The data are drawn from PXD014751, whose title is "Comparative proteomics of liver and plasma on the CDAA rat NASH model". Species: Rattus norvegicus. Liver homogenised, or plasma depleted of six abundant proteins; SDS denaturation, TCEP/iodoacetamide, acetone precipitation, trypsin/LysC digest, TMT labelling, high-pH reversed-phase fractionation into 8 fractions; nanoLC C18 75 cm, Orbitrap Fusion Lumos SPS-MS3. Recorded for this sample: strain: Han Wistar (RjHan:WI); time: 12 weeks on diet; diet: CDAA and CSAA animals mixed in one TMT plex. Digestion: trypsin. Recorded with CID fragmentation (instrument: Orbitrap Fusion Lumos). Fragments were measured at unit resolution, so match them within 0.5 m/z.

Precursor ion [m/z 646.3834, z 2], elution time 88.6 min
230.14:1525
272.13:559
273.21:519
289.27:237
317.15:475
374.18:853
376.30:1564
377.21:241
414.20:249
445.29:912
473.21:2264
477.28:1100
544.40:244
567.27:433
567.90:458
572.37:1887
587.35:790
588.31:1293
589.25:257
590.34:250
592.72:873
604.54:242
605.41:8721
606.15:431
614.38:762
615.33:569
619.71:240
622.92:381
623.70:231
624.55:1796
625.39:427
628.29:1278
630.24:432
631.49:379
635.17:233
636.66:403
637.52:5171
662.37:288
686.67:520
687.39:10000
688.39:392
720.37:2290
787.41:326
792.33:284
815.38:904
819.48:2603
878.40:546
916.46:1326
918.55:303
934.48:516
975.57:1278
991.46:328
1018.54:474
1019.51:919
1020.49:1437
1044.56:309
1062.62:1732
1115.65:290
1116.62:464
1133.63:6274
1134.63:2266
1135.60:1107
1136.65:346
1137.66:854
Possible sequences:
1. (tmt)-SGVVDQTK(tmt), 99%
Modified residues: a TMT 6/10/11-plex tag on the N-terminus and a TMT 6/10/11-plex tag on K8
Share of listed intensity explained: 59%
From protein: Electrogenic aspartate/glutamate antiporter SLC25A13, mitochondrial (Slc25a13, F1LZW6)
Observed mass: 1290.752 Da
Order taken from the database: none
Matched peaks:
376.30 → y1
477.28 → y2
605.41 → y3
720.37 → y4
819.48 → y5
918.55 → y6
975.57 → y7
317.15 → b1
374.18 → b2
473.21 → b3
572.37 → b4
687.39 → b5
815.38 → b6
916.46 → b7
587.35 → y3-H2O
588.31 → y3-NH3
289.27 → a1
445.29 → a3
544.40 → a4
787.41 → a6
637.52 → precursor-H2O²⁺
377.21 → y1+i
589.25 → y3-NH3+i
688.39 → b5+i